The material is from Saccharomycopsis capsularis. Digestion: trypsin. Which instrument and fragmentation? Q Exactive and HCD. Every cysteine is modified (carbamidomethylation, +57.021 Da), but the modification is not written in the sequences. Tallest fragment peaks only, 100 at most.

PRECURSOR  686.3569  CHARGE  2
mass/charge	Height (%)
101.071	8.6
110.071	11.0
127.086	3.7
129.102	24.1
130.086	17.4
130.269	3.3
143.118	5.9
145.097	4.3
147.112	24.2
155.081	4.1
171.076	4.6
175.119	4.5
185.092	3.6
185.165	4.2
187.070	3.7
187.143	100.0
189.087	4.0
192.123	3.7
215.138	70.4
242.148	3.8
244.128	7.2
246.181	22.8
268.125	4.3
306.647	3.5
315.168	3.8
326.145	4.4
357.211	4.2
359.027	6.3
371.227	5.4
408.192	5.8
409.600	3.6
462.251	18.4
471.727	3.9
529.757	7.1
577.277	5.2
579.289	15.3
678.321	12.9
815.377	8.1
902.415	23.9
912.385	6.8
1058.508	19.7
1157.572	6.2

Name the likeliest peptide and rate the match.
- TLVGVSHTN[Deamidated]SEVK	0.99

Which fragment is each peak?
110.071 -> H immonium, 129.102 -> y1-H2O, 130.086 -> y1-NH3, 147.112 -> y1, 187.143 -> a2, 215.138 -> b2, 244.128 -> GVS internal, 246.181 -> y2, 326.145 -> SHT internal, 357.211 -> y3-H2O, 371.227 -> b4, 408.192 -> y7 2+, 462.251 -> y4, 529.757 -> y10 2+, 577.277 -> y5, 579.289 -> y11 2+, 678.321 -> y6, 815.377 -> y7, 902.415 -> y8, 1058.508 -> y10, 1157.572 -> y11

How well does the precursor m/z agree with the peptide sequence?
Since the calculated m/z is 686.3594, the error works out to -3.6 ppm.